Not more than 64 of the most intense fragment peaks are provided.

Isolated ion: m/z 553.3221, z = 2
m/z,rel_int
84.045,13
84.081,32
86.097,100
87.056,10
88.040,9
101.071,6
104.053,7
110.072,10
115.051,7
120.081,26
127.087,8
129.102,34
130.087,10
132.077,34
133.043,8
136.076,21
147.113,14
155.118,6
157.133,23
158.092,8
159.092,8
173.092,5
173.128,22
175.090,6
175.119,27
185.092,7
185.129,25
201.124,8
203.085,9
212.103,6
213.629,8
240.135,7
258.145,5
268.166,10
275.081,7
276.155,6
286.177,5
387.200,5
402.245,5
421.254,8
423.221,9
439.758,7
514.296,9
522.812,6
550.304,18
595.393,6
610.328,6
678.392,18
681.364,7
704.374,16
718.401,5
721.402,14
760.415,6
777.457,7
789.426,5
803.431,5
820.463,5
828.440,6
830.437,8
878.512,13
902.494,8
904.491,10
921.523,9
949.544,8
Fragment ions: 175.119 is y1 +R | 421.254 is y3 +VF | 550.304 is y4 +E | 721.402 is y5 +K(carb) | 820.463 is y6 +V | 921.523 is y7 +T | 185.129 is b2 +IA | 286.177 is b3 +T | 158.092 is y1-NH3 | 704.374 is y5-NH3 | 803.431 is y6-NH3 | 904.491 is y7-NH3 | 268.166 is b3-H2O | 157.133 is a2 | 84.045 is E-H2O immonium | 86.097 is L/I immonium | 120.081 is F immonium
Top hit: IATVK(carb)EVFR
Match probability: 0.90
Modifications: carbamylation on K5
Elemental formula: C50H84N14O14
Calculated mass: 1104.6291 Da
Explained intensity: 41%
Bonds covered: 6 of 8
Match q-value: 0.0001
From protein: phosphoenolpyruvate mutase (DPMN_014775, A0A9D4N7Y8)
Position in protein: 312-320
Organism: Dreissena polymorpha
Order taken from the database: I1-A2, V7-F8

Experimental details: Species: Dreissena polymorpha. The protease used was trypsin. Spectrometer: Q Exactive.